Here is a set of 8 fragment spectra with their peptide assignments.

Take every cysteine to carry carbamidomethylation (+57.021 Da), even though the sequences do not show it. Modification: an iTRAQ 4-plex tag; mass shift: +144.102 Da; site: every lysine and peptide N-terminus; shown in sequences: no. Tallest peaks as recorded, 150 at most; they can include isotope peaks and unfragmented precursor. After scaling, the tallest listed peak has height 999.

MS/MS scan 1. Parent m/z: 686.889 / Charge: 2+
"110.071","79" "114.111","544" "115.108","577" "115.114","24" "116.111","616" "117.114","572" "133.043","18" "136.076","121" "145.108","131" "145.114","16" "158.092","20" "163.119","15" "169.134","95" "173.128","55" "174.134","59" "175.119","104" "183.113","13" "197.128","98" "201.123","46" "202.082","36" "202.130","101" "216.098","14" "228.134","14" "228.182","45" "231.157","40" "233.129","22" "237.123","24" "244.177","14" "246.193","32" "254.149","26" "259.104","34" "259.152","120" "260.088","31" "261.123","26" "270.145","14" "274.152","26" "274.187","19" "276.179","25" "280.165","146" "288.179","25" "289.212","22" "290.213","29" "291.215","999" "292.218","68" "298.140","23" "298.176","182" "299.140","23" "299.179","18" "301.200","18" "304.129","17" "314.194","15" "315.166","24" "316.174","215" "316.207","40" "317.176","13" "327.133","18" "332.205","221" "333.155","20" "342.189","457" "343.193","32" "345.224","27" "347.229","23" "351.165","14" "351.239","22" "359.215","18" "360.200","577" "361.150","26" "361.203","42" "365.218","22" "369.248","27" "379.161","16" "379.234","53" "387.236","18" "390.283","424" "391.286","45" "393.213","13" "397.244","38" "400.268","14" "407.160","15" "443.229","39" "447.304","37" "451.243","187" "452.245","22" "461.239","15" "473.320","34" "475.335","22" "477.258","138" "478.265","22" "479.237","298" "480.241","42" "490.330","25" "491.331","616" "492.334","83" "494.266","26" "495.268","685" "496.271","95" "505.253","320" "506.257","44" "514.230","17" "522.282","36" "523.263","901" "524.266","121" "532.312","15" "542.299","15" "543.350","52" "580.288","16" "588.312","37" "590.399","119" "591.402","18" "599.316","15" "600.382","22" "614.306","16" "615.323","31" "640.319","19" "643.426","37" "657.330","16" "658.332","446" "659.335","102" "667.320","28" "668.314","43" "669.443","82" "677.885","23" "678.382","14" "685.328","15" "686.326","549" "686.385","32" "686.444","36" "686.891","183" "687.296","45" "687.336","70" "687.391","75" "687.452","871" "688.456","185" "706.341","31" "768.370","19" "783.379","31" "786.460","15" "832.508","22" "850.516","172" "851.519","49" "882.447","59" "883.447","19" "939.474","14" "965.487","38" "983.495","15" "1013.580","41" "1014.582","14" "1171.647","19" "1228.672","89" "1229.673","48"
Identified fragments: 291.215 y1 | 390.283 y2 | 491.331 y3 | 590.399 y4 | 850.516 y6 | 1013.580 y7 | 1171.647 y9 | 202.130 b1 | 259.152 b2 | 360.200 b3 | 523.263 b4 | 783.379 b6 | 882.447 b7 | 983.495 b8 | 274.187 y1-NH3 | 473.320 y3-H2O | 669.443 y5-H2O | 832.508 y6-H2O | 342.189 b3-H2O | 505.253 b4-H2O | 668.314 b5-H2O | 965.487 b8-H2O | 174.134 a1 | 231.157 a2 | 332.205 a3 | 495.268 a4 | 677.885 parent-H2O++ | 686.891 parent++ | 169.134 internal PV-CO | 173.128 internal VT-CO | 183.113 internal VT-H2O | 197.128 internal PV | 201.123 internal VT | 233.129 internal YP-CO | 261.123 internal YP | 280.165 internal PVT-H2O | 298.176 internal PVT | 299.140 internal YY-CO | 327.133 internal YY | 397.244 internal PVTV | 461.239 internal YPVT | 136.076 immonium Y | 145.108 whole tag | 114.111 tag reporter | 115.108 tag reporter | 115.114 tag reporter | 116.111 tag reporter | 117.114 tag reporter | 292.218 y1 13C | 299.179 internal PVT 13C | 343.193 b3-H2O 13C | 361.203 b3 13C | 391.286 y2 13C | 492.334 y3 13C | 496.271 a4 13C | 506.257 b4-H2O 13C | 524.266 b4 13C | 591.402 y4 13C | 678.382 parent-H2O++ 13C | 687.391 parent++ 13C | 851.519 y6 13C | 883.447 b7 13C | 1014.582 y7 13C
Leading candidate: GGTYYPVTVK
Conf.: secure
Modifications: only the fixed ones; Matched intensity: 67%; Protein's organism: Mus musculus; Observed mass: 1371.763 Da

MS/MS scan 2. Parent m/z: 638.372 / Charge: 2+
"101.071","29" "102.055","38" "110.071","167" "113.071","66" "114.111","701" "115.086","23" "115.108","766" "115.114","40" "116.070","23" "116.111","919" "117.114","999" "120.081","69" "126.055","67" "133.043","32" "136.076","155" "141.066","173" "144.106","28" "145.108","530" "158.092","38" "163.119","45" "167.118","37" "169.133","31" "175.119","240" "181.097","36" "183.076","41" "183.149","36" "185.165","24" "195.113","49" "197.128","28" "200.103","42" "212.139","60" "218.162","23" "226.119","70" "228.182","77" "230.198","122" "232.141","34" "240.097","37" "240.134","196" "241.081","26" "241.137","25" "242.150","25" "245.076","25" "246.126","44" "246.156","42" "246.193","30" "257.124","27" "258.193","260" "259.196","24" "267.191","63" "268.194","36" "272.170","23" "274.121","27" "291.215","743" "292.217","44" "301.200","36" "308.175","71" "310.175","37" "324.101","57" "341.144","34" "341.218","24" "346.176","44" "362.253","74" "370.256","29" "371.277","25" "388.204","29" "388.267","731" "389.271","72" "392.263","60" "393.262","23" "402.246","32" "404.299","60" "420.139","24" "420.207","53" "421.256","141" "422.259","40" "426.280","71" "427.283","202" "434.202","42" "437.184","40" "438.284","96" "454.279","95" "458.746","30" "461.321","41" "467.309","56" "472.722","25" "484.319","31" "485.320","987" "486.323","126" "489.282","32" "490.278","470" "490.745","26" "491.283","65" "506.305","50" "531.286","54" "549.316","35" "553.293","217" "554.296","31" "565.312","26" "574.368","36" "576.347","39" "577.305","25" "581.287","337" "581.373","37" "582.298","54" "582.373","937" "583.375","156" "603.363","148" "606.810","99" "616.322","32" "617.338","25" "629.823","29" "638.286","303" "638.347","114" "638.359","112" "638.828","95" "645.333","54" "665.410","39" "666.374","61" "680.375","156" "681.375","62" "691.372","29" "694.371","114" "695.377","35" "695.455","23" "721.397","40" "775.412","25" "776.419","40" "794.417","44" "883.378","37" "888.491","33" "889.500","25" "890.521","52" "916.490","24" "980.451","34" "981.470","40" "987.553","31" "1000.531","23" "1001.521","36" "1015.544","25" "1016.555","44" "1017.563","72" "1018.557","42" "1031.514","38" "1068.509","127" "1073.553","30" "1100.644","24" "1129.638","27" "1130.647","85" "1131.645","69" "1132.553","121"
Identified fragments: 291.215 y1 | 388.267 y2 | 485.320 y3 | 582.373 y4 | 695.455 y5 | 258.193 b1 | 421.256 b2 | 581.287 b3 | 694.371 b4 | 370.256 y2-H2O | 467.309 y3-H2O | 1001.521 y7-NH3 | 230.198 a1 | 553.293 a3 | 666.374 a4 | 167.118 internal PP-CO | 195.113 internal PP | 246.126 internal CL-CO | 274.121 internal CL | 324.101 internal YC | 437.184 internal YCL | 133.043 immonium C(cam) | 136.076 immonium Y | 145.108 whole tag | 114.111 tag reporter | 115.108 tag reporter | 115.114 tag reporter | 116.111 tag reporter | 117.114 tag reporter | 259.196 b1 13C | 292.217 y1 13C | 389.271 y2 13C | 422.259 b2 13C | 486.323 y3 13C | 554.296 a3 13C | 583.375 y4 13C | 695.377 b4 13C
Leading candidate: IYCLPPPK
Conf.: secure
Modifications: only the fixed ones; Matched intensity: 59%; Protein's organism: Mus musculus; Observed mass: 1274.729 Da

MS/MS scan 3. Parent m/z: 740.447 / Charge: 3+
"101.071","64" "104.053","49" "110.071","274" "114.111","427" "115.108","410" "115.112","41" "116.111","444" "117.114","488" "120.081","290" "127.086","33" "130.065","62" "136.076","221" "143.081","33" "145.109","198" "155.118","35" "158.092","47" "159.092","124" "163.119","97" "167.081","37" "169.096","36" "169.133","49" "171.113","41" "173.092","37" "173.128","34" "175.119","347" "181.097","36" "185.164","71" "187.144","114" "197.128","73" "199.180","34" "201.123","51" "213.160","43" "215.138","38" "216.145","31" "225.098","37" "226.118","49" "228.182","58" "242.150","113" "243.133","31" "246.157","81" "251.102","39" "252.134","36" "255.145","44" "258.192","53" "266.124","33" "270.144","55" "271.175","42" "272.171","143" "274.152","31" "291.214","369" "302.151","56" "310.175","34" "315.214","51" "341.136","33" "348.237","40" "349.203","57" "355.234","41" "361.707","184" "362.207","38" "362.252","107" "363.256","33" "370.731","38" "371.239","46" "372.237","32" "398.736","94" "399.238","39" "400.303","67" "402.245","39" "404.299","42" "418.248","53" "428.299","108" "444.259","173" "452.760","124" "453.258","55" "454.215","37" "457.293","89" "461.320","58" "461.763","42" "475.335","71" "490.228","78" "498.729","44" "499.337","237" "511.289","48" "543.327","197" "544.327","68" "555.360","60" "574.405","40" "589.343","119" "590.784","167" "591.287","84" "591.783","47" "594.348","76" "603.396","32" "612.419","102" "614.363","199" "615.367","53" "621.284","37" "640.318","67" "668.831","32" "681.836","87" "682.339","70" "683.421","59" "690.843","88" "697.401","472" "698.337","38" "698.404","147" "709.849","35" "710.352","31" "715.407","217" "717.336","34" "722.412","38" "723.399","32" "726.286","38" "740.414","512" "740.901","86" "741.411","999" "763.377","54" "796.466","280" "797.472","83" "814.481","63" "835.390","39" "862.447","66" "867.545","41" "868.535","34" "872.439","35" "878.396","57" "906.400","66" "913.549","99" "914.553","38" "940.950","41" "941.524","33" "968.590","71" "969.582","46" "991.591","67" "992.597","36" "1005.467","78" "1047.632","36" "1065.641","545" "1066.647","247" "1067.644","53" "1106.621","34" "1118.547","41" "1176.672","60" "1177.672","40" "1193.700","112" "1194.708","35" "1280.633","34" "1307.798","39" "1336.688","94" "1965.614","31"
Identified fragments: 175.119 y1 | 272.171 y2 | 371.239 y3 | 555.360 y5 | 683.421 y6 | 867.545 y8 | 968.590 y9 | 1065.641 y10 | 1193.700 y11 | 216.145 b1 | 315.214 b2 | 444.259 b3 | 543.327 b4 | 614.363 b5 | 715.407 b6 | 814.481 b7 | 913.549 b8 | 158.092 y1-NH3 | 255.145 y2-NH3 | 1047.632 y10-H2O | 1176.672 y11-NH3 | 697.401 b6-H2O | 796.466 b7-H2O | 252.134 internal PTA-H2O | 270.144 internal PTA | 355.234 internal LQL | 511.289 internal PTALQ | 101.071 immonium Q | 145.109 whole tag | 114.111 tag reporter | 115.108 tag reporter | 115.112 tag reporter | 116.111 tag reporter | 117.114 tag reporter | 544.327 b4 13C | 615.367 b5 13C | 698.404 b6-H2O 13C | 797.472 b7-H2O 13C | 914.553 b8 13C | 1066.647 y10 13C | 1067.644 y10 13C2 | 1177.672 y11-NH3 13C | 1194.708 y11 13C
Leading candidate: AVEVATVVIQPTALQLAVPR
Conf.: secure
Modifications: only the fixed ones; Matched intensity: 43%; Protein's organism: Mus musculus; Observed mass: 2218.319 Da

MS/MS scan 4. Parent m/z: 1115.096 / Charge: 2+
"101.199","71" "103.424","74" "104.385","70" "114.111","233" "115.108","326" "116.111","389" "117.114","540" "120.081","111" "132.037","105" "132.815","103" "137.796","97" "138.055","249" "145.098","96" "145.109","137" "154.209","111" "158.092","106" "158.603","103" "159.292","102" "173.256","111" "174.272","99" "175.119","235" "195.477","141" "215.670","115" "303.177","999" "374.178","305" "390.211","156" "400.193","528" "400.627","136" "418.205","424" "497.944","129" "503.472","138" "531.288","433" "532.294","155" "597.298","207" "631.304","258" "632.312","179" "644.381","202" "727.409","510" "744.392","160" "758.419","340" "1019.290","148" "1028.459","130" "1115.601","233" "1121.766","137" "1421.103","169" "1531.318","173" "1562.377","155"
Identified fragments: 175.119 y1 | 303.177 y2 | 727.409 y6 | 418.205 b3 | 531.288 b4 | 758.419 b6 | 158.092 y1-NH3 | 597.298 y5-NH3 | 400.193 b3-H2O | 390.211 a3 | 145.109 whole tag | 114.111 tag reporter | 115.108 tag reporter | 116.111 tag reporter | 117.114 tag reporter | 532.294 b4 13C
Leading candidate: DGTILNVAATSISDLPVDQR
Conf.: probable
Modifications: only the fixed ones; Matched intensity: 56%; Protein's organism: Mus musculus; Observed mass: 2228.177 Da

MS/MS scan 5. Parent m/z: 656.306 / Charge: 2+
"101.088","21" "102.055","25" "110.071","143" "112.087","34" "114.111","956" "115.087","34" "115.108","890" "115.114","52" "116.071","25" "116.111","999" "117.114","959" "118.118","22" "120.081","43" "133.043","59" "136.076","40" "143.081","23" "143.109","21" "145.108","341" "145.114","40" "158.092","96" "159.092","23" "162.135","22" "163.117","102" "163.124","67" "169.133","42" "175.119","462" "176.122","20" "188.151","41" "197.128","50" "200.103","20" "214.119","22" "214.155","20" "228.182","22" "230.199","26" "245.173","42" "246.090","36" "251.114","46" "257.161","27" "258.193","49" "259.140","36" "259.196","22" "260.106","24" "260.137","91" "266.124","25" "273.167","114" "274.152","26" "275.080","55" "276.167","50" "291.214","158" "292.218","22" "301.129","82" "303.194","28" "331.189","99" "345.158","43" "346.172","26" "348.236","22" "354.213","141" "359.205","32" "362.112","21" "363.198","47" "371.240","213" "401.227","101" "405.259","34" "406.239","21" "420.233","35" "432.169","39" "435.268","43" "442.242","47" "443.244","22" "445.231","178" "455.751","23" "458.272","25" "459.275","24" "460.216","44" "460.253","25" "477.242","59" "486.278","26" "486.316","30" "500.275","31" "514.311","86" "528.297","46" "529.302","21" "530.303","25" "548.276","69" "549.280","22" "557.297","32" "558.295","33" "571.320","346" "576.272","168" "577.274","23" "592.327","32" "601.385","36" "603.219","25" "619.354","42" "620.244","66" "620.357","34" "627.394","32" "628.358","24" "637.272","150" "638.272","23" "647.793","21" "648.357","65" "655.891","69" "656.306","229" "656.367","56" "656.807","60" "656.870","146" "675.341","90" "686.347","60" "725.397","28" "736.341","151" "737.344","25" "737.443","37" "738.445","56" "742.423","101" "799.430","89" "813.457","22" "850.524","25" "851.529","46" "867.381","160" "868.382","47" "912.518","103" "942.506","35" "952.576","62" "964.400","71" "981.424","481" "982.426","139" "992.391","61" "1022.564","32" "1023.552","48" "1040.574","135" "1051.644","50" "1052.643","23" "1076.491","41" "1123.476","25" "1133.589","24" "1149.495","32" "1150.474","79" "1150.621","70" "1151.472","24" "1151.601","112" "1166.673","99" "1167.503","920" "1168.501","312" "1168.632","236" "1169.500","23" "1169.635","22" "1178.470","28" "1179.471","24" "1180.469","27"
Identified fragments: 175.119 y1 | 276.167 y2 | 363.198 y3 | 477.242 y4 | 637.272 y5 | 736.341 y6 | 867.381 y7 | 981.424 y8 | 331.189 b1 | 445.231 b2 | 576.272 b3 | 675.341 b4 | 158.092 y1-NH3 | 259.140 y2-NH3 | 346.172 y3-NH3 | 460.216 y4-NH3 | 620.244 y5-NH3 | 964.400 y8-NH3 | 303.194 a1 | 548.276 a3 | 647.793 parent-NH3++ | 656.306 parent++ | 345.158 internal NMV | 362.112 internal CNS | 112.087 immonium R-NH3 | 133.043 immonium C(cam) | 159.092 immonium W | 145.108 whole tag | 114.111 tag reporter | 115.108 tag reporter | 115.114 tag reporter | 116.111 tag reporter | 117.114 tag reporter | 118.118 tag reporter 13C | 176.122 y1 13C | 549.280 a3 13C | 577.274 b3 13C | 638.272 y5 13C | 656.807 parent++ 13C | 737.344 y6 13C | 868.382 y7 13C | 982.426 y8 13C
Leading candidate: WNMVCNSTR
Conf.: secure
Modifications: only the fixed ones; Matched intensity: 52%; Protein's organism: Mus musculus; Observed mass: 1310.597 Da

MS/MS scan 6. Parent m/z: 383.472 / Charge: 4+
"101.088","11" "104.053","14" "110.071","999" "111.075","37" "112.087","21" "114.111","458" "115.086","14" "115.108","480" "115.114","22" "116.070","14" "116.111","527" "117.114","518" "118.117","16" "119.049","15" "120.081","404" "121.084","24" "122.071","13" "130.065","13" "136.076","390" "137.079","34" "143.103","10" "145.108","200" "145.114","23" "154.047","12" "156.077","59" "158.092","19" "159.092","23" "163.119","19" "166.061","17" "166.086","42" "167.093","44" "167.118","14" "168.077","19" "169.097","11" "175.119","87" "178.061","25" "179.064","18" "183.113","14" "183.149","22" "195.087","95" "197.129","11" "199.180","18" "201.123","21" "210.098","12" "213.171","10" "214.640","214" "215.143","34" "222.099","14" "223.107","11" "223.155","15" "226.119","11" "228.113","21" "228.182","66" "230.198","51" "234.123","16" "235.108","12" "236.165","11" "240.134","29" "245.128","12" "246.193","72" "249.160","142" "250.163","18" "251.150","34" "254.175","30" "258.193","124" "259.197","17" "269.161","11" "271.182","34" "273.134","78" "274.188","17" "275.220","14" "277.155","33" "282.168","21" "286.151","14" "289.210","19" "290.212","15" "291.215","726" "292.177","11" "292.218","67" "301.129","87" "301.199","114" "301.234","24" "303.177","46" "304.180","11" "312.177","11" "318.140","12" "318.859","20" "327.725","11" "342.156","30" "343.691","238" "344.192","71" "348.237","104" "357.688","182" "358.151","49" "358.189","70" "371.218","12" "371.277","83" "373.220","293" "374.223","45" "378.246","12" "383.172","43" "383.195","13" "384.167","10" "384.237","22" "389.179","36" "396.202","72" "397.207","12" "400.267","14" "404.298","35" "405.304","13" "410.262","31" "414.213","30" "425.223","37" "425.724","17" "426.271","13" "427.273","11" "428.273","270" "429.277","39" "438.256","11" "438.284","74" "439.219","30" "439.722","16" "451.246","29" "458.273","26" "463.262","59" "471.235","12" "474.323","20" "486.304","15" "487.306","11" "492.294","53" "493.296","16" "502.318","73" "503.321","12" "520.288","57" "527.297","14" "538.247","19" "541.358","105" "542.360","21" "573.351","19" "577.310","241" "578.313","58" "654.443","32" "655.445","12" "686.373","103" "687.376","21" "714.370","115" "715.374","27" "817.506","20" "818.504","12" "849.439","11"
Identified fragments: 291.215 y1 | 428.273 y2 | 214.640 y2++ | 541.358 y3 | 271.182 y3++ | 654.443 y4 | 327.725 y4++ | 817.506 y5 | 318.859 y6+++ | 258.193 b1 | 373.220 b2 | 520.288 b3 | 577.310 b4 | 714.370 b5 | 357.688 b5++ | 439.219 b6++ | 274.188 y1-NH3 | 410.262 y2-H2O | 230.198 a1 | 492.294 a3 | 686.373 a5 | 167.093 internal GH-CO | 195.087 internal GH | 223.155 internal LH-CO | 249.160 internal YI-CO | 251.150 internal LH | 273.134 internal HY-CO | 277.155 internal YI | 301.129 internal HY | 342.156 internal FGH | 358.151 internal GHY | 414.213 internal HYI | 471.235 internal GHYI | 527.297 internal HYIL | 110.071 immonium H | 120.081 immonium F | 136.076 immonium Y | 145.108 whole tag | 114.111 tag reporter | 115.108 tag reporter | 115.114 tag reporter | 116.111 tag reporter | 117.114 tag reporter | 111.075 immonium H 13C | 118.117 tag reporter 13C | 121.084 immonium F 13C | 137.079 immonium Y 13C | 215.143 y2++ 13C | 250.163 internal YI-CO 13C | 259.197 b1 13C | 292.218 y1 13C | 358.189 b5++ 13C | 374.223 b2 13C | 429.277 y2 13C | 439.722 b6++ 13C | 493.296 a3 13C | 542.360 y3 13C | 578.313 b4 13C | 655.445 y4 13C | 687.376 a5 13C | 715.374 b5 13C | 818.504 y5 13C
Leading candidate: LDFGHYILHK
Conf.: secure
Modifications: only the fixed ones; Matched intensity: 76%; Protein's organism: Mus musculus; Observed mass: 1529.859 Da

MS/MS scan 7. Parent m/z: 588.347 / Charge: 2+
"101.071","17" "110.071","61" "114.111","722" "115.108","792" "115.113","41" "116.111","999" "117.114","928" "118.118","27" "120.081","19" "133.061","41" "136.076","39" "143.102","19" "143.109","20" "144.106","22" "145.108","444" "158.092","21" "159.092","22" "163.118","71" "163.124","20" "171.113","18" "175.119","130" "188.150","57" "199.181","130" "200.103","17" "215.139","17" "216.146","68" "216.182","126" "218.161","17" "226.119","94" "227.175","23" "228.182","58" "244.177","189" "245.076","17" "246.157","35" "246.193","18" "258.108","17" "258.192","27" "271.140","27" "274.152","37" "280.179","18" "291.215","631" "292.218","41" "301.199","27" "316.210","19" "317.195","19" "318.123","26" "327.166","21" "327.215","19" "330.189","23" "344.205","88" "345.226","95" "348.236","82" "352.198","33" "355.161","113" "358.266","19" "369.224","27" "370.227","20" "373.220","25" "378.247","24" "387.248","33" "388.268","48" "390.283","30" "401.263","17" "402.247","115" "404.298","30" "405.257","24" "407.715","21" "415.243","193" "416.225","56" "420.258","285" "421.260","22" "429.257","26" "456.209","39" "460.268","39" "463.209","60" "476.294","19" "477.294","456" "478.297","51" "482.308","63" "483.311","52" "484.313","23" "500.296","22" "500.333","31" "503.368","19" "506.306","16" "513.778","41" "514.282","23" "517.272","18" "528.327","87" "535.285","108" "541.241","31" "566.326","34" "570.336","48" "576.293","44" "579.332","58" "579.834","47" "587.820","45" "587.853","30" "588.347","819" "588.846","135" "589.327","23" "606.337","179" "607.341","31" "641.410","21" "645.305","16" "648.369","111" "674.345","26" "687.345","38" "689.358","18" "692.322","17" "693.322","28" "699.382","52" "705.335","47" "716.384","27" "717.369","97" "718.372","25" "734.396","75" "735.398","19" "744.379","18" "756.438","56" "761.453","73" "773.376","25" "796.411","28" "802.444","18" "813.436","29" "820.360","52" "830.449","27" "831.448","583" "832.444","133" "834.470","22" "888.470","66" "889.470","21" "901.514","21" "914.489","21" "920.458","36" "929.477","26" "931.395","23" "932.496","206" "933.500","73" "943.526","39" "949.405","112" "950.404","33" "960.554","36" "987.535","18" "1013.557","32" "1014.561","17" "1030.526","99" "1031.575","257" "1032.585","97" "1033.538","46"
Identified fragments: 291.215 y1 | 420.258 y2 | 535.285 y3 | 648.369 y4 | 761.453 y5 | 960.554 y7 | 216.146 b1 | 344.205 b2 | 415.243 b3 | 528.327 b4 | 641.410 b5 | 756.438 b6 | 402.247 y2-H2O | 517.272 y3-H2O | 943.526 y7-NH3 | 188.150 a1 | 316.210 a2 | 387.248 a3 | 500.333 a4 | 588.347 parent++ | 101.071 immonium Q | 145.108 whole tag | 114.111 tag reporter | 115.108 tag reporter | 115.113 tag reporter | 116.111 tag reporter | 117.114 tag reporter | 118.118 tag reporter 13C | 292.218 y1 13C | 421.260 y2 13C | 588.846 parent++ 13C
Leading candidate: AQALLDEK
Conf.: secure
Modifications: only the fixed ones; Matched intensity: 53%; Protein's organism: Mus musculus; Observed mass: 1174.679 Da

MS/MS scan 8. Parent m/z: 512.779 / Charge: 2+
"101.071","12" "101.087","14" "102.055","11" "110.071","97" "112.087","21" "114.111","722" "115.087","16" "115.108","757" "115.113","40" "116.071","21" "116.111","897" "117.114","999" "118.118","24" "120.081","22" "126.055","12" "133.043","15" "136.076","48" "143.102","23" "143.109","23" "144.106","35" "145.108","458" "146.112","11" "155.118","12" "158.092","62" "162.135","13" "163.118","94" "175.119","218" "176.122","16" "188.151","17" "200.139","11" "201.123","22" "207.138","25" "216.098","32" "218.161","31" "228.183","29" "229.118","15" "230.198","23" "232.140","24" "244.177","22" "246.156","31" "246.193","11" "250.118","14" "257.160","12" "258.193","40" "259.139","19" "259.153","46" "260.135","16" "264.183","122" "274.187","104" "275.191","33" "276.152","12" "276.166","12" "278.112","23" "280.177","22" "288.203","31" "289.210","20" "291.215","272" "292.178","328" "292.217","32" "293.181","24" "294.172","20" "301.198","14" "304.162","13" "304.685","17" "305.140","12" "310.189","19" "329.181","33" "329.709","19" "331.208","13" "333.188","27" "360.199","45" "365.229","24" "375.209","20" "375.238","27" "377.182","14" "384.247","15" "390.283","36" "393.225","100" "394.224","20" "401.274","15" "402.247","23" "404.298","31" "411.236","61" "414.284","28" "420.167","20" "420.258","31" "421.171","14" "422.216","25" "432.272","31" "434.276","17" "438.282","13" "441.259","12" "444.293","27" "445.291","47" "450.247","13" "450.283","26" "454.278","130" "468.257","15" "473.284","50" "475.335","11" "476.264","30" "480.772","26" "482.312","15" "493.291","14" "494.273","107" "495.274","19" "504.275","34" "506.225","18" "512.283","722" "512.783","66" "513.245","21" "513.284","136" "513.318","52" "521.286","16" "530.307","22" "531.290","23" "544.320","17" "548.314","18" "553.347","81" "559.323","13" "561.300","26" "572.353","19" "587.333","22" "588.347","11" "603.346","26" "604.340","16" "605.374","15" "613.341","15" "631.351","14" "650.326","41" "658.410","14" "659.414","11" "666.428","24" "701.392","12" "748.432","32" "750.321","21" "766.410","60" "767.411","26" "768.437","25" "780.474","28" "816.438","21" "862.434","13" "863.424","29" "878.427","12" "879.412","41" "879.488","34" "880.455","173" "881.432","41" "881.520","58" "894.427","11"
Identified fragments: 175.119 y1 | 276.166 y2 | 375.238 y3 | 504.275 y4 | 603.346 y5 | 766.410 y6 | 259.153 b1 | 422.216 b2 | 521.286 b3 | 650.326 b4 | 158.092 y1-NH3 | 259.139 y2-NH3 | 493.291 a3 | 512.783 parent++ | 102.055 immonium E | 112.087 immonium R-NH3 | 136.076 immonium Y | 145.108 whole tag | 114.111 tag reporter | 115.108 tag reporter | 115.113 tag reporter | 116.111 tag reporter | 117.114 tag reporter | 118.118 tag reporter 13C | 146.112 whole tag 13C | 176.122 y1 13C | 767.411 y6 13C
Leading candidate: NYVEVTR
Conf.: probable
Modifications: only the fixed ones; Matched intensity: 49%; Protein's organism: Mus musculus; Observed mass: 1023.543 Da

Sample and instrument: Biological source: Mus musculus. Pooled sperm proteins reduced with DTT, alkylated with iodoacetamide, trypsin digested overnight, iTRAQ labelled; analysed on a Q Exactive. Digested with trypsin. Instrument: Q Exactive.